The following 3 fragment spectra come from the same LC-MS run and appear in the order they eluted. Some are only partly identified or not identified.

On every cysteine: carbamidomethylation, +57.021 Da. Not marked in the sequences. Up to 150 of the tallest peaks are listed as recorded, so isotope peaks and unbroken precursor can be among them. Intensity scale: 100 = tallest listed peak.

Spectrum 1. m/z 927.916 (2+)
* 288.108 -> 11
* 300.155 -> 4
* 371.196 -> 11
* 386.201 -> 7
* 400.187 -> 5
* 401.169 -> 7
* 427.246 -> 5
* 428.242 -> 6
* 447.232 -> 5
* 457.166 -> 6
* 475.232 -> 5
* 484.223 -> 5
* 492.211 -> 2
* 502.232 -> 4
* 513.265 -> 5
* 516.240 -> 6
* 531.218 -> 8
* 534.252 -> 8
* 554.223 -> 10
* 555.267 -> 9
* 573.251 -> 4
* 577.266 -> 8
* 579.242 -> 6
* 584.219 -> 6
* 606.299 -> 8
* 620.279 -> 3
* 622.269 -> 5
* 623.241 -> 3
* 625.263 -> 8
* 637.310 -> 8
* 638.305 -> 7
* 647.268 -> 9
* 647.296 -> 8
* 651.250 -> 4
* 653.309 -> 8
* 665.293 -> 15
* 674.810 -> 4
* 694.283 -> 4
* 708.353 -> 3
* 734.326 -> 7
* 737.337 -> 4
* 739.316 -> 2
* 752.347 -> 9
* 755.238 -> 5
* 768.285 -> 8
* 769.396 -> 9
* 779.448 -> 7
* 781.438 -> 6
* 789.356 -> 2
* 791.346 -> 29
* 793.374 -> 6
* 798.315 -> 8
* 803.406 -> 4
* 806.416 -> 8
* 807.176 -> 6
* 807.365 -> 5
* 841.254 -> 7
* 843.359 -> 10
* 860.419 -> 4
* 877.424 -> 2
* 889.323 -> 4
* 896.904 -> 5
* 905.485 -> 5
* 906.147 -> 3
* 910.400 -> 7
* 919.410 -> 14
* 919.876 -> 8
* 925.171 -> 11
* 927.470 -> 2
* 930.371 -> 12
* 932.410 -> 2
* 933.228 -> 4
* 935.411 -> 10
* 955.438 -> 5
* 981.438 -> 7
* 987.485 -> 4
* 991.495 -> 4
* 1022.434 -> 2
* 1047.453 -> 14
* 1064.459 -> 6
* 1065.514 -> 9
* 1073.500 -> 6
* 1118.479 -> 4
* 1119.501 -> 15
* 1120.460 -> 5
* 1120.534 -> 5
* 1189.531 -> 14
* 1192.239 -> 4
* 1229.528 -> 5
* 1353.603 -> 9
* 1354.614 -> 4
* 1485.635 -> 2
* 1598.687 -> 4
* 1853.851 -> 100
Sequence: LGEAMYAAQQGSAEGGDAK with an M+1 precursor (0.70) or LGEAMYAAQ(deam)QGSAEGGDAK (0.15)
From protein: Chaperone protein DnaK (dnaK, P20442)
Ions assigned for the first candidate: 791.346: y9; 665.293: b6; 1189.531: y13; 919.410: y10; 1047.453: y11; 371.196: b4; 935.411: b9; 647.296: y7; 734.326: y8; 484.223: b5-H2O; 807.365: b8; 300.155: b3; 502.232: b5; 1118.479: y12; 789.356: b8-H2O

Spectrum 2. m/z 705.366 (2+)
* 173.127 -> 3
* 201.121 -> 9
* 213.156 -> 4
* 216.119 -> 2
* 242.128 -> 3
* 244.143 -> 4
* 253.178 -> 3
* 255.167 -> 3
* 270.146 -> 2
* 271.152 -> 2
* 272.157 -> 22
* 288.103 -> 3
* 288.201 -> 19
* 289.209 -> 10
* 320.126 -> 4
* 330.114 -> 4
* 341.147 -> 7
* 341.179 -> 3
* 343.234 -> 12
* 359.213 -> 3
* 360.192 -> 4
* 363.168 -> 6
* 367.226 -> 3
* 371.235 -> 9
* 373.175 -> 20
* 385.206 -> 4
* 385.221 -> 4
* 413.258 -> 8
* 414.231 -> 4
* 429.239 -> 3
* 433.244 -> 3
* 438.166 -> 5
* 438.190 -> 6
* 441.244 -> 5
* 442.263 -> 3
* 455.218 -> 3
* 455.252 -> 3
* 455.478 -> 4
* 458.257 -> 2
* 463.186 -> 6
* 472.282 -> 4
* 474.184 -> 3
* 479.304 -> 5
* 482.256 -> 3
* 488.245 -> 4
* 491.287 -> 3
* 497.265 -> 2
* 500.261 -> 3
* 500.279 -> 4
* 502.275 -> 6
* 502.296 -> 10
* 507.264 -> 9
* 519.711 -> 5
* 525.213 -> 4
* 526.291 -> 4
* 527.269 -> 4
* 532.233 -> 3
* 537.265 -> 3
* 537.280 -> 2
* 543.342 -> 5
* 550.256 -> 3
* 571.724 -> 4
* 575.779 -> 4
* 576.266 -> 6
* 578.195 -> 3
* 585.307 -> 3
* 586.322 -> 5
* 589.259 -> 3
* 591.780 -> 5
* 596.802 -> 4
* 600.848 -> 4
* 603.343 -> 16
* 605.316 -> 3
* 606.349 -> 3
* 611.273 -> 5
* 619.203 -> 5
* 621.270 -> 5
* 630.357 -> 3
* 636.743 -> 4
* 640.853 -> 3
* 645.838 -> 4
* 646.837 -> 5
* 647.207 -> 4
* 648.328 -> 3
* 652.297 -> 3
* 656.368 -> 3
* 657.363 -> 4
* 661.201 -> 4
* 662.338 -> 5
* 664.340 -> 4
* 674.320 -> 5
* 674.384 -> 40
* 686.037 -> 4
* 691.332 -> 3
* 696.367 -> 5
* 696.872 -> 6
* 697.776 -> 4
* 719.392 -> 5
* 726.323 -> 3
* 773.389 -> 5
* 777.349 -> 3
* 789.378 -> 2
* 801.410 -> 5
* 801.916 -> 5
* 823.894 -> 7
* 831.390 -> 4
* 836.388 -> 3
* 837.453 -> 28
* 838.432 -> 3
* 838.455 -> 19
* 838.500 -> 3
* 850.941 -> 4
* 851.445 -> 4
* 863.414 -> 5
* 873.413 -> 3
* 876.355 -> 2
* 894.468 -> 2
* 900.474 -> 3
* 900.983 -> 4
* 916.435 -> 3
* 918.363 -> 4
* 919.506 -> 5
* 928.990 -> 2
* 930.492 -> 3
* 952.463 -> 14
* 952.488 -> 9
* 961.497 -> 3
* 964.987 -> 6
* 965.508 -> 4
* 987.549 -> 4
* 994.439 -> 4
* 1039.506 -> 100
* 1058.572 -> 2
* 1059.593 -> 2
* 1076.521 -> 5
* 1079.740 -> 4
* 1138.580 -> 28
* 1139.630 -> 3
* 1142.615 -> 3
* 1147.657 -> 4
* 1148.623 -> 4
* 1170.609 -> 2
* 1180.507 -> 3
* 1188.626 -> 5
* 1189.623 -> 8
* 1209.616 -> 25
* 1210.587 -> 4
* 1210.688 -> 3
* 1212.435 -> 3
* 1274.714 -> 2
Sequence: TVAVSDYATVDLR (0.99)
Modified residues: none; Calculated monoisotopic mass: 1408.7198 Da; Backbone bonds with an ion: 9 of 12; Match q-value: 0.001; From protein: Vitamin B12 receptor (CCNA_01826, A0A0H3C7I0); Specificity: one end was not made by the enzyme
Ions assigned: 1039.506: y9; 674.384: y6; 837.453: y7; 1138.580: y10; 1209.616: y11; 272.157: b3; 373.175: internal AVSD; 288.201: y2; 838.455: y7 isotope; 603.343: y5; 952.463: y8; 343.234: a4; 502.296: y4; 371.235: b4; 201.121: b2; 696.872: p-H2O++ isotope; 696.367: p-H2O++; 586.322: y5-NH3; 645.838: y12-H2O++; 385.221: y3-H2O; 657.363: y6-NH3; 596.802: y11-NH3++; 605.316: y11++; 656.368: y6-H2O; 173.127: a2; 789.378: b8-H2O; 458.257: b5

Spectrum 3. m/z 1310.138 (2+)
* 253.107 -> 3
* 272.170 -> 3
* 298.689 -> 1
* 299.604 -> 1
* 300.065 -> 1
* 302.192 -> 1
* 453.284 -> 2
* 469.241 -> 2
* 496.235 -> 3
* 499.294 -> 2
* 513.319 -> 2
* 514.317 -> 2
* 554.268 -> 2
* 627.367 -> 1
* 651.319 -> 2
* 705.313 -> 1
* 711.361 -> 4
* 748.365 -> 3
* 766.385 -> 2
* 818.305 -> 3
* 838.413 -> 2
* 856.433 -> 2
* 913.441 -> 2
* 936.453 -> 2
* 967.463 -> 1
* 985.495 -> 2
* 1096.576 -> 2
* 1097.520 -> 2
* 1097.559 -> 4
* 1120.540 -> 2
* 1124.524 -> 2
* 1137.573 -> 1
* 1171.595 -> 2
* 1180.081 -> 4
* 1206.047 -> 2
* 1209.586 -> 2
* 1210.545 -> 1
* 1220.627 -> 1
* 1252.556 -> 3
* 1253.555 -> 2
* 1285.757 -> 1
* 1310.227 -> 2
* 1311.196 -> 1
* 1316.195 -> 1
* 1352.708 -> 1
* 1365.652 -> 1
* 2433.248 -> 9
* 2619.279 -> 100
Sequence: DAPVGTNTVGAISAINDTYMN(deam)LQPR (0.45) or DAPVGTNTVGAISAIN(deam)DTYMNLQPR (0.35)
Ions assigned for the first candidate: 2619.279: p; 2433.248: y23; 272.170: y2; 1252.556: y10; 513.319: y4; 838.413: b9-NH3; 1096.576: b12; 1253.555: y10 isotope; 1365.652: y11

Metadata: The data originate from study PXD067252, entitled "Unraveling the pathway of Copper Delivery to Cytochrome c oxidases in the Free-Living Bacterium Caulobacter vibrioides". Source species: Caulobacter vibrioides NA1000. The study examines how Caulobacter vibrioides delivers copper to its aa3-type and cbb3-type cytochrome c oxidases, including the roles of the FixI ATPase, the PccA chaperone, CtaG and the outer membrane receptor TccA. Label-free proteomics compared whole-cell proteomes of wild type and Cu-trafficking or oxidase mutants, and of cells grown aerobically or microaerobically in PYE medium. Conditions of this sample: strain: NA1000; material: whole cells. Cleaved with trypsin. MS used: timsTOF Pro.